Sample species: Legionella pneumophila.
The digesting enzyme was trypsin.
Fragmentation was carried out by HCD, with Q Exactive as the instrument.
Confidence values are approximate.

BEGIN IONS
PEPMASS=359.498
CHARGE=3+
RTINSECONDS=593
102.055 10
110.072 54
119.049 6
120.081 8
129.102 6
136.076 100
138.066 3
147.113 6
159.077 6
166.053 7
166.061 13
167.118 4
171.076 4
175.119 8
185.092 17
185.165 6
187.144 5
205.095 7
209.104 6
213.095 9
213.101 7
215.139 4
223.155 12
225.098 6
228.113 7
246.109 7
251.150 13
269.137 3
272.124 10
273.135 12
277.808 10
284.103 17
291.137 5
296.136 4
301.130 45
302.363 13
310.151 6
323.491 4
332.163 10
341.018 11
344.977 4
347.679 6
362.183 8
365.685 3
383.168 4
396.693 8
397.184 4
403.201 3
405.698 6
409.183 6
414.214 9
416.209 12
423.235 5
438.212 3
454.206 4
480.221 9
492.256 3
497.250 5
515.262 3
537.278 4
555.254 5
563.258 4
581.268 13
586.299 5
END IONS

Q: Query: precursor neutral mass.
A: Neutral mass = 3 × (m/z − 1.00728) = 1075.472 Da.

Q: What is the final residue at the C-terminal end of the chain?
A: M (methionine).

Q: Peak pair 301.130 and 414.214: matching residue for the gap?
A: The spacing of 113.084 matches leucine or isoleucine (L/I), whose residue mass is 113.084.

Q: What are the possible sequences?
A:
1) YHITAHSTM(+15.99), probability 90%

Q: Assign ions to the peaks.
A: 102.055 -> y1-CH4SO+; 110.072 -> H immonium; 136.076 -> Y immonium; 166.053 -> y1+; 187.144 -> internal IT-CO; 209.104 -> internal AH; 215.139 -> internal IT; 223.155 -> internal HI-CO; 225.098 -> internal HS; 251.150 -> internal HI; 273.135 -> a2+; 296.136 -> internal AHS; 301.130 -> b2+; 310.151 -> internal TAH; 362.183 -> b6++; 396.693 -> b7-H2O++; 397.184 -> internal TAHS; 405.698 -> b7++; 414.214 -> b3+; 423.235 -> internal HITA; 497.250 -> b4-H2O+; 515.262 -> b4+; 586.299 -> b5+

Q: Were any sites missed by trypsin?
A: There are none.

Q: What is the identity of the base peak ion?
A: The ion Y immonium accounts for m/z 136.076: the immonium ion of tyrosine.

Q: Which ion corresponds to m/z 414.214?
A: m/z 414.214 is b3+: the first 3 residues (YHI), charge 1+.

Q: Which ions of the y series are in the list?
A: y1.